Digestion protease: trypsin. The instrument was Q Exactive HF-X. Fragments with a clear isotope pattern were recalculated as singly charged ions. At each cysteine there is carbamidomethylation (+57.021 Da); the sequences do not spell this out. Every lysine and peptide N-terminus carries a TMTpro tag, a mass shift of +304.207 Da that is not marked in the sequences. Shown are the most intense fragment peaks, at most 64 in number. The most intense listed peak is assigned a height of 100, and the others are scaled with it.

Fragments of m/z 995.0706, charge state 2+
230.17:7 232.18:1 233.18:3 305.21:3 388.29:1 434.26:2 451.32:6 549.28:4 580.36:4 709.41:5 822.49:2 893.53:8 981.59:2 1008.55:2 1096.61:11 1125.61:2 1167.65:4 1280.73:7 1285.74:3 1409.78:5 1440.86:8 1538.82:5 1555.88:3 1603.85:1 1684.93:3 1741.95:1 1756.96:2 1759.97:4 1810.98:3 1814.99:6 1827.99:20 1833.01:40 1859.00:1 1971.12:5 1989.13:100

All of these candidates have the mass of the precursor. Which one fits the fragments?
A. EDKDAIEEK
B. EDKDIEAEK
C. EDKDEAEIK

A. A count of matched b and y ions gives 16 for A, 12 for B and 10 for C.

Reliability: secure, 99%
Labelled peaks: 1989.13 = p; 1096.61 = b4; 893.53 = y5; 1440.86 = y7; 1280.73 = b6; 451.32 = y1; 1538.82 = b8; 1409.78 = b7; 709.41 = y3; 1167.65 = b5; 549.28 = b2; 580.36 = y2; 305.21 = whole tag; 1555.88 = y8; 434.26 = b1; 1008.55 = y6; 981.59 = b3; 822.49 = y4